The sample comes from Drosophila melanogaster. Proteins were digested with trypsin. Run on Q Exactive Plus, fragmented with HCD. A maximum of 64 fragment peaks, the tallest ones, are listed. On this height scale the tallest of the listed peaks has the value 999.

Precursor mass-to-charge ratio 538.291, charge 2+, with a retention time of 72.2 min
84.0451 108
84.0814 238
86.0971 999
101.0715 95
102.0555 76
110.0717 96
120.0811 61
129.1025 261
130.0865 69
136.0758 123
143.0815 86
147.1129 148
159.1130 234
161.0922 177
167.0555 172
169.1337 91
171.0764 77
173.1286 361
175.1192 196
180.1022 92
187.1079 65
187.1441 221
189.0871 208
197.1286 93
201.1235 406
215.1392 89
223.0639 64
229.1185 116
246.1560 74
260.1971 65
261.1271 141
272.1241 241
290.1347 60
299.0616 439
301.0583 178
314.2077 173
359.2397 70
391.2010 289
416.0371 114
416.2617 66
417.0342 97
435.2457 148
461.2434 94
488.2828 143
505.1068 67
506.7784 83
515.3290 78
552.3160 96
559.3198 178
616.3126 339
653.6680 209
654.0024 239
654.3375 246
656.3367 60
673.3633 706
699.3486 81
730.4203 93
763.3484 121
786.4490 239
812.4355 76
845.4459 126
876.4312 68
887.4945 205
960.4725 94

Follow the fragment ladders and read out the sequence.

The uncharged mass of the precursor at m/z 538.291 (2+) is 1074.567 Da.

With water plus a proton (19.018) as the starting point, the y ladder from the C-terminus reads:
y1 175.1192: +156.1014 = R
y2 246.1560: +71.0368 = A
y3 359.2397: +113.0837 = L/I
y4 488.2828: +129.0431 = E
y5 559.3198: +71.0370 = A
y6 673.3633: +114.0435 = N
y7 786.4490: +113.0857 = L/I
y8 887.4945: +101.0455 = T
From the final y ion to the full peptide (MH+): 188.08 = a mass that would fit G + M, or S + T

For the b series, read from the N-terminus and start from a proton (1.007):
b2 189.0871: +188.0798 = a mass that would fit G + M, or S + T
b3 290.1347: +101.0476 = T

So far the sequence reads (188.0798 Da)TLNAELAR, with masses in place of the unread parts. Read L as L or I.

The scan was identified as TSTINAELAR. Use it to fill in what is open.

TS weighs 188.080, for the gap of 188.0798.
The whole peptide comes to 1074.567 Da, against 1074.567 measured.

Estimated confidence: confident
Assignments:
* 175.1192 = y1+
* 246.1560 = y2+
* 359.2397 = y3+
* 488.2828 = y4+
* 559.3198 = y5+
* 673.3633 = y6+
* 786.4490 = y7+
* 887.4945 = y8+
* 189.0871 = b2+
* 290.1347 = b3+
* 656.3367 = y6-NH3+
* 435.2457 = y8-H2O++
* 171.0764 = b2-H2O+
* 272.1241 = b3-H2O+
* 161.0922 = a2+
* 84.0451 = imm(E-H2O)
* 86.0971 = imm(L/I)
* 102.0555 = imm(E)